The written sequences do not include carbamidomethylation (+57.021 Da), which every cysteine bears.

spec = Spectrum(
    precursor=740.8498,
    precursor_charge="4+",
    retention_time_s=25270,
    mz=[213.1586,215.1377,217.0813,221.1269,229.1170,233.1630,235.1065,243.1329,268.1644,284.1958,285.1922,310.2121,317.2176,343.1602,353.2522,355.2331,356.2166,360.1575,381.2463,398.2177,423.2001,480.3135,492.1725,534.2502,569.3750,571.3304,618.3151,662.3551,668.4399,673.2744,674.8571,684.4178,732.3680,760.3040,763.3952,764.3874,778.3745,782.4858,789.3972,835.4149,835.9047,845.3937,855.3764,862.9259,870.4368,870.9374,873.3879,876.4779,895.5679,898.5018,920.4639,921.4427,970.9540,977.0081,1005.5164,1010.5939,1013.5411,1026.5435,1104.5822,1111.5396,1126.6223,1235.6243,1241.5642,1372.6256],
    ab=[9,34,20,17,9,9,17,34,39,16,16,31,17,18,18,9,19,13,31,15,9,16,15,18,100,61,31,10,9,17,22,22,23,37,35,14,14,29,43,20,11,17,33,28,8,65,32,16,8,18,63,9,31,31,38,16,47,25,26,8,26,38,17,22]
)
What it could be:
1. FLHCDSIFTDFNDIMVEITKETER [very strong]
Modified residues: only the fixed ones; Molecular formula: C130H198N32O43S2; Calculated mass: 2959.3732 Da; Mass error: -1.0 ppm; Intensity explained: 35%; Bond coverage: 15 of 23; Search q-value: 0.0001; Protein: dynamin GTPase (TRIADDRAFT_20368, B3RIM2); Location: 89-112; Precursor neutral mass: 2959.370 Da
Peak annotations:
a2 233.1630
int(NDI) 343.1602
int(DIM) 360.1575
b3 398.2177
int(DFND) 492.1725
y4 534.2502
y10^2+ 618.3151
b5 673.2744
y11^2+ 674.8571
y12^2+ 732.3680
b6 760.3040
y6 763.3952
y13^2+ 789.3972
a7 845.3937
b7-18 855.3764
y14^2+ 862.9259
b7 873.3879
y7 876.4779
y16^2+ 970.9540
y8 1005.5164
y9 1104.5822
y10 1235.6243

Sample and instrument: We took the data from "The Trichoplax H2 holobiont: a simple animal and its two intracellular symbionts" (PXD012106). Sample species: Trichoplax sp. H2. Sample details: material: whole animals. Peptides were produced with trypsin as the protease. Precursors were fragmented using HCD; instrument: Q Exactive.